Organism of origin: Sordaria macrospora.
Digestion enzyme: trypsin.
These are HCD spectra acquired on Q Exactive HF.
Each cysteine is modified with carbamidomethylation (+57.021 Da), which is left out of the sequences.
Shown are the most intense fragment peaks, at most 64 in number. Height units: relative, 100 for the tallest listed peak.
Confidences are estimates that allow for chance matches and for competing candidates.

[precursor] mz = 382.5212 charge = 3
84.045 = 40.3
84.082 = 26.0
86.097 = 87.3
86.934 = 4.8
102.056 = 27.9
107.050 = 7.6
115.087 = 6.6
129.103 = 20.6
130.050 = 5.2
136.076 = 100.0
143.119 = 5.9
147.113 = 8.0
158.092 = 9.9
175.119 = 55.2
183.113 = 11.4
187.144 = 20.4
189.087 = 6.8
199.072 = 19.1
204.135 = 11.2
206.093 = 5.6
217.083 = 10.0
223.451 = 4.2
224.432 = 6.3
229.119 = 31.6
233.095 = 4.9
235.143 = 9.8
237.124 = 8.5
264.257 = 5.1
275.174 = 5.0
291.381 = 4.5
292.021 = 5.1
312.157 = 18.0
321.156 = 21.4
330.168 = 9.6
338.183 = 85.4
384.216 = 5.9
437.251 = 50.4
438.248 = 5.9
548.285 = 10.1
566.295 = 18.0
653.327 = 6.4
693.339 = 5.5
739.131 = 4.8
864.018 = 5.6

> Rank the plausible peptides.
LDTYSEVYR (very strong)

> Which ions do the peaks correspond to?
136.076 = Y immonium; 86.097 = L/I immonium; 338.183 = y2; 175.119 = y1; 437.251 = y3; 84.045 = E-H2O immonium; 229.119 = b2; 102.056 = E immonium; 321.156 = y2-NH3; 199.072 = int. DT-H2O; 312.157 = b3-H2O; 566.295 = y4; 548.285 = y4-H2O; 217.083 = int. DT; 158.092 = y1-NH3; 330.168 = b3; 189.087 = int. DT-CO; 653.327 = y5

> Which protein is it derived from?
40S ribosomal protein S7 (SMACR_06672, A0A8S8ZP33), residues 176 to 184.